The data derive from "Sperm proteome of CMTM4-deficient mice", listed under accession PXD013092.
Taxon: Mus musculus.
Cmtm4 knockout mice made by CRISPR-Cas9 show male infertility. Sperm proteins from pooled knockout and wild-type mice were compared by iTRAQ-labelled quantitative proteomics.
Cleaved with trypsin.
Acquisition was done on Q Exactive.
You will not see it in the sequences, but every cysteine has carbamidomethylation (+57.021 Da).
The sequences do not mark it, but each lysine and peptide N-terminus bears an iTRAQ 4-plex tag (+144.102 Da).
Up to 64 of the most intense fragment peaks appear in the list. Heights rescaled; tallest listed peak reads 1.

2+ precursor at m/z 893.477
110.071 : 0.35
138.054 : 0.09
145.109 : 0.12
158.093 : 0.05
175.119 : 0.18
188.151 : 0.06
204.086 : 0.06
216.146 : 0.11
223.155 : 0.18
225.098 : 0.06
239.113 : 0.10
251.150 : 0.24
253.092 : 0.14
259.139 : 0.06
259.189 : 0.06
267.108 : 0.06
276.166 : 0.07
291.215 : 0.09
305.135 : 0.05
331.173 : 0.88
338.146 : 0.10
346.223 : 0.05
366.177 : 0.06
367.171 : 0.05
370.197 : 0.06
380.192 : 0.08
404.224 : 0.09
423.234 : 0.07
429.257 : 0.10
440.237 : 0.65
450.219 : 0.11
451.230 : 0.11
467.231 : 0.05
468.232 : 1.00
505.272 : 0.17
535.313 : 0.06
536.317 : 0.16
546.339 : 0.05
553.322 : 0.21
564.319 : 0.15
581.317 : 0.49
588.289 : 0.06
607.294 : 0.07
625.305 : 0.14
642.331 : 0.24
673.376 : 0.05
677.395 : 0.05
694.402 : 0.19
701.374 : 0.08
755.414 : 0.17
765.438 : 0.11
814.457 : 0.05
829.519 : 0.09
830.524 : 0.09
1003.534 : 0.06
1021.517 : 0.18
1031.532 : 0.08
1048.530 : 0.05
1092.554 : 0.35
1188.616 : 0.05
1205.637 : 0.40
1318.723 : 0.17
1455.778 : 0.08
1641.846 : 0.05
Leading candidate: ADHLLAEHLHTQTR
How sure: almost certain
Bond coverage: 12 of 13 | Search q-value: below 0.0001 | Protein match: RIB43A-like with coiled-coils protein 2 (Ribc2, Q9D4Q1) | Protein's organism: Mus musculus | Stretches of unproven order: E7-H8
Peaks accounted for: 110.071 -> immonium H, 145.109 -> whole tag, 158.093 -> y1-NH3, 175.119 -> y1, 188.151 -> a1, 216.146 -> b1, 223.155 -> int(HL-CO), 225.098 -> int(DH-CO), 239.113 -> int(HT), 251.150 -> int(HL), 253.092 -> int(DH), 259.139 -> y2-NH3, 267.108 -> int(EH), 276.166 -> y2, 331.173 -> b2, 338.146 -> int(AEH), 366.177 -> int(DHL), 367.171 -> int(HTQ), 380.192 -> int(EHL), 404.224 -> y3, 440.237 -> a3, 450.219 -> b3-H2O, 451.230 -> int(LAEH), 468.232 -> b3, 505.272 -> y4, 553.322 -> a4, 581.317 -> b4, 625.305 -> y5-NH3, 642.331 -> y5, 694.402 -> b5, 755.414 -> y6, 765.438 -> b6, 1021.517 -> y8, 1031.532 -> b8, 1092.554 -> y9, 1188.616 -> y10-NH3, 1205.637 -> y10, 1318.723 -> y11, 1455.778 -> y12